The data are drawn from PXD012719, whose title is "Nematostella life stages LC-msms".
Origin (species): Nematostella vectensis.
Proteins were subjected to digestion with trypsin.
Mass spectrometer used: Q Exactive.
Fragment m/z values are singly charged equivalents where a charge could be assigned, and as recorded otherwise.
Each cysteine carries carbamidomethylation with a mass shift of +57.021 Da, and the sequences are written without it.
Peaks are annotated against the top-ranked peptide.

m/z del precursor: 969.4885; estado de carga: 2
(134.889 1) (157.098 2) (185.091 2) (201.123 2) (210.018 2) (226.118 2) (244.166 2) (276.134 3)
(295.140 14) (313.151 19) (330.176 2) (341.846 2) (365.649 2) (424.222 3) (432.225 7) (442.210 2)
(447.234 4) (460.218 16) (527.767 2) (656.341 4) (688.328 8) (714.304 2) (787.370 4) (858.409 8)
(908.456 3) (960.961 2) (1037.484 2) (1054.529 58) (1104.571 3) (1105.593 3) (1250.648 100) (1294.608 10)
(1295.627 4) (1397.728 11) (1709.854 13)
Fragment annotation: 787.370: y7 | 858.409: y8 +A | 1054.529: y10 +PV | 527.767: y10^2 | 1250.648: y12 +PV | 1397.728: y13 +F | 1709.854: y16 +PSQ | 688.328: b6 | 201.123: a2 | 157.098: int(PS-CO) | 185.091: int(PS) | 226.118: int(PQ) | 276.134: int(QF) | 295.140: int(PSQ-H2O) | 313.151: int(PSQ) | 460.218: int(PSQF) | 656.341: int(PSQFPV)
Sequences that fit: {"DLPSQFPVPVASRPQGDQ": "90%"}
PTMs: none | Explained intensity: 82% | Bonds covered: 6 of 17 | Neutral mass: 1936.962 Da | Order taken from the database: D1-L2, P3-Q5, P7-V8, P9-V10, S12-Q18